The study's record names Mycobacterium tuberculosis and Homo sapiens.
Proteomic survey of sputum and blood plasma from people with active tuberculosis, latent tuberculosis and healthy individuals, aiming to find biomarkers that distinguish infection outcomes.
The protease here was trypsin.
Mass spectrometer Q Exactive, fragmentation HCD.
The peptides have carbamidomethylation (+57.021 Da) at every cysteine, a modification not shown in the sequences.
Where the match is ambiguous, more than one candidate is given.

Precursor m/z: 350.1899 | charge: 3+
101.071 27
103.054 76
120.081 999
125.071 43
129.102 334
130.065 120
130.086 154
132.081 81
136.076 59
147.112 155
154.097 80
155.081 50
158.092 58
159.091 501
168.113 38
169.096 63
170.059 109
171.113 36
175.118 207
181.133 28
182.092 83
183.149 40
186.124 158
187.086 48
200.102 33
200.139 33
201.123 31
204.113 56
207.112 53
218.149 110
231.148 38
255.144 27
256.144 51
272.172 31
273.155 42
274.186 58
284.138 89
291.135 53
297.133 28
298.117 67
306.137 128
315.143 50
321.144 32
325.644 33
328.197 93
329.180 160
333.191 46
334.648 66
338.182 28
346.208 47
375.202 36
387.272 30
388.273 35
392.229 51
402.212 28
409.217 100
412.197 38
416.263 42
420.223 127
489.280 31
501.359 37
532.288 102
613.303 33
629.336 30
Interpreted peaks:
* 120.081 = F immonium
* 159.091 = W immonium
* 129.102 = y_1-H2O
* 329.180 = y_3-NH3
* 186.124 = b_2
* 147.112 = y_1
* 130.086 = y_1-NH3
* 420.223 = b_4
* 218.149 = y_2
* 532.288 = y_4
* 328.197 = y_3-H2O
* 284.138 = internal-PW
* 169.096 = b_2-NH3
* 392.229 = a_4
* 256.144 = internal-PW-CO
* 315.143 = internal-WQ
* 346.208 = y_3
* 273.155 = b_3
* 168.113 = b_2-H2O
* 412.197 = internal-PWQ
* 200.102 = internal-QA
* 200.139 = y_2-H2O
* 201.123 = y_2-NH3
* 629.336 = y_5
* 402.212 = b_4-H2O
* 255.144 = b_3-H2O
* 101.071 = Q immonium
Proposed peptide: KGSFPWQAK - very high, 99%
Modifications: none
Explained intensity: 62%
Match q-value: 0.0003
Precursor neutral mass: 1047.548 Da
Termini: one end was not made by the enzyme
Stretches of unproven order: K1-G2